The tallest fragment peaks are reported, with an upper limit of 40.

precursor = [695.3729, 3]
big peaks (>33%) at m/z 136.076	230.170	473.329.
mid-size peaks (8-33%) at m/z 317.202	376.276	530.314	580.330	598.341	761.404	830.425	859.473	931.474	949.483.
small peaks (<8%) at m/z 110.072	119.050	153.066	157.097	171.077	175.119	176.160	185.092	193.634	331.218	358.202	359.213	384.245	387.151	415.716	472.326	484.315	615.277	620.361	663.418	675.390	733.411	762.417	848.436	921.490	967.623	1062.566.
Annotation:
- y1 +K(+229.16), 376.276
- y2 +P, 473.329
- y4 +SD, 675.390
- y5 +S, 762.417
- y6 +P, 859.473
- b1 +(+229.16)-S, 317.202
- b4 +PPS, 598.341
- b5 +Y, 761.404
- b6 +S, 848.436
- b7 +T, 949.483
- b8 +L, 1062.566
- b4-H2O, 580.330
- b6-H2O, 830.425
- b7-H2O, 931.474
- a5, 733.411
- a7, 921.490
- int. PS-CO, 157.097
- int. PS, 185.092
- int. PSSD, 387.151
- imm. Y, 136.076
- whole tag, 230.170
Call: (+229.16)-SPPSYSTLYPSSDPK(+229.16)
Reliability: confident, 99%
Mods: a TMT 6/10/11-plex tag on the N-terminus and a TMT 6/10/11-plex tag on K15
Chemical formula: C89[13C]8H148N18[15N]2O30
Error: +4.3 ppm
Share of listed intensity explained: 81%
Protein: Synaptopodin (Synpo, Q8CC35)
Protein positions: 567-581
Neutral mass: 2083.097 Da
Residues the ladder does not order: P2-S4, S12-D13

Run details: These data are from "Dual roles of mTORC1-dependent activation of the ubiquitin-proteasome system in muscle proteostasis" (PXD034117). Organism: Mus musculus. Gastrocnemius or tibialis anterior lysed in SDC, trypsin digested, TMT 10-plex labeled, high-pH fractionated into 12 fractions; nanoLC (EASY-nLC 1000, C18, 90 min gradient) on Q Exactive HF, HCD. Experimental condition: material: skeletal muscle. The peptides come from proteins digested with trypsin. Spectra from Q Exactive HF.